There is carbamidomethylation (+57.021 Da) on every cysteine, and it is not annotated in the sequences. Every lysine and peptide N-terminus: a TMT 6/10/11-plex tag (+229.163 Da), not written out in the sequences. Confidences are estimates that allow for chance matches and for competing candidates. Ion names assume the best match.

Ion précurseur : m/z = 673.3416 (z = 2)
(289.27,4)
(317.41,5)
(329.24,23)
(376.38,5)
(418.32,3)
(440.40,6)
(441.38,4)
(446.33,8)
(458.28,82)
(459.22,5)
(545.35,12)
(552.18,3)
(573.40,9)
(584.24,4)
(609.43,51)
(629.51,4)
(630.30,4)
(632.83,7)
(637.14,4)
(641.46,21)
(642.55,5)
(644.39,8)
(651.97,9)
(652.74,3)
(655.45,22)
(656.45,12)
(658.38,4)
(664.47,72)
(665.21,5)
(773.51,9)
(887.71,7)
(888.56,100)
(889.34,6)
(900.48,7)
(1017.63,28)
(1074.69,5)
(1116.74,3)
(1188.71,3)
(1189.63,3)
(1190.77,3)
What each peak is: {"888.56": "b6", "458.28": "y4", "664.47": "p-H2O²⁺", "1017.63": "b7", "329.24": "y3", "545.35": "b3", "773.51": "b5", "573.40": "y5", "446.33": "b2", "644.39": "b4", "900.48": "y8", "440.40": "y4-H2O", "317.41": "b1", "1074.69": "b8", "459.22": "y4 13C", "289.27": "a1", "418.32": "a2"}
Rank 1: SEVVEDEGPR - high, 99%
Modifications: only the fixed ones; Formula: C53[13C]4H93N14[15N]O22; Precursor mass error: -2.8 ppm; Explained intensity: 67%; Measured neutral mass: 1344.669 Da

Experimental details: The biological source of the sample is Mus musculus. Sample conditions: strain: Diversity Outbred; material: heart; mixed in run: 10 mice of ages 6, 12 and 18 months, both sexes. Enzyme used for proteolysis: trypsin. Spectra were acquired by CID fragmentation; the instrument was Orbitrap Fusion. The fragment scans are low resolution (about ±0.5 m/z).